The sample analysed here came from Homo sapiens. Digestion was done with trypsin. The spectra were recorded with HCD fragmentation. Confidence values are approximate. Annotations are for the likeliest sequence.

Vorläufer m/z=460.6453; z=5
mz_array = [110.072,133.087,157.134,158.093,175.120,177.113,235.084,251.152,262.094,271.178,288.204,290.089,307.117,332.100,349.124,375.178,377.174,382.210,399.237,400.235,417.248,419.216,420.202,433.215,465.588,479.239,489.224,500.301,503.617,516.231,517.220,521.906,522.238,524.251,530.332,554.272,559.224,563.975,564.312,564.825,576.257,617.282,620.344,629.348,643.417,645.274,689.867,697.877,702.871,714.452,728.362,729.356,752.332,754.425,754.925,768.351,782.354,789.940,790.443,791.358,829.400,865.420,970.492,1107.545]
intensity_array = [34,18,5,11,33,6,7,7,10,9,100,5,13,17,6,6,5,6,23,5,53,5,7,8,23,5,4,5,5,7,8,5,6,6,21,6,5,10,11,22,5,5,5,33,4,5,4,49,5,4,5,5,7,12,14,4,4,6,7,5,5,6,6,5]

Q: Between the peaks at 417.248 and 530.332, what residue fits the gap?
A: For a gap of 113.084, the match is leucine or isoleucine (L/I), with residue mass 113.084.

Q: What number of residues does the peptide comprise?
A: It contains 19 residues.

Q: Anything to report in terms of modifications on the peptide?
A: No, nothing to report.

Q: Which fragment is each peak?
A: 175.12 y1, 288.20 y2, 417.25 y3, 530.33 y4, 643.42 y5, 714.45 y6, 500.30 y8^2, 564.83 y9^2, 629.35 y10^2, 697.88 y11^2, 465.59 y11^3, 754.43 y12^2, 789.94 y13^2, 479.24 b4, 158.09 y1-NH3, 271.18 y2-NH3, 399.24 y3-H2O, 620.34 y10-H2O^2, 349.12 b3-NH3, 576.26 b5-NH3, 251.15 int HL, 110.07 immonium H, 754.93 y12^2+i, 790.44 y13^2+i

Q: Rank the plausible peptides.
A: NNHLNQAIHEEREAIIELR, very strong